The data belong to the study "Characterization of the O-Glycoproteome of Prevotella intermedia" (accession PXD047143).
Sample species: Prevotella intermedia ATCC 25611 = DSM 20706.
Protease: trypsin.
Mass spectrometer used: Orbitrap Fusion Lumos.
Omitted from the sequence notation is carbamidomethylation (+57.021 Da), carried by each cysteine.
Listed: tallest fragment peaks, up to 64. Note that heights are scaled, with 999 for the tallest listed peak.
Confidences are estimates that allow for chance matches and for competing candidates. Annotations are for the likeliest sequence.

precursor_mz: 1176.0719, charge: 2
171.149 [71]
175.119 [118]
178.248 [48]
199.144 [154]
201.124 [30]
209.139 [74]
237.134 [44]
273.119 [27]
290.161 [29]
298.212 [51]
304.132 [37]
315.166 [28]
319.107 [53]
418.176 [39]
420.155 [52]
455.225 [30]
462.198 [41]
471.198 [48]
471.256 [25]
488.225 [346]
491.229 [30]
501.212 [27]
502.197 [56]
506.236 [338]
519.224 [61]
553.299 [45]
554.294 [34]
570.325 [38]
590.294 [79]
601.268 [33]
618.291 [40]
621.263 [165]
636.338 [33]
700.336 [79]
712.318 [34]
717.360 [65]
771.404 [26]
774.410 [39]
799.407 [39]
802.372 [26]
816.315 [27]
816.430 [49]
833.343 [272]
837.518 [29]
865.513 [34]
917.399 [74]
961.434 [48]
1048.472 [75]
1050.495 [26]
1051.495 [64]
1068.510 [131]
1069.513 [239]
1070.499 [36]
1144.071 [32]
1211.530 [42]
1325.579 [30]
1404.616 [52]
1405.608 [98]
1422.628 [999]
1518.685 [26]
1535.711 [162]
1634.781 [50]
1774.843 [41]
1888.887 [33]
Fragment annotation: a2+ (171.149) | y1+ (175.119) | b2+ (199.144) | internal-VT (201.124) | internal-TNG (273.119) | b3+ (298.212) | internal-GM(ox)V (304.132) | internal-VTN (315.166) | internal-NGM(ox) (319.107) | internal-NGM(ox)V (418.176) | internal-TNGM(ox) (420.155) | internal-PNYS (462.198) | y3-H2O+ (488.225) | y3+ (506.236) | b6-NH3+ (553.299) | b6+ (570.325) | internal-PNYSK (590.294) | y4+ (621.263) | b7-NH3+ (700.336) | b7+ (717.360) | b8-NH3+ (799.407) | y6-NH3+ (816.315) | b8+ (816.430) | y6+ (833.343) | b9-CH4SO+ (865.513) | y7+ (961.434) | y8+ (1048.472) | parent-CH4SO++ (1144.071) | y9+ (1211.530) | y10+ (1325.579) | y11-H2O+ (1404.616) | y11-NH3+ (1405.608) | y11+ (1422.628) | y12-NH3+ (1518.685) | y12+ (1535.711) | y13+ (1634.781) | y15-CH4SO+ (1774.843) | y16-CH4SO+ (1888.887)
Best candidate: VVVTNGM(ox)VIPNYSKPDDW(ox)ER
How sure: moderate, 75%
Lower-ranked matches: other (very weak, 25%)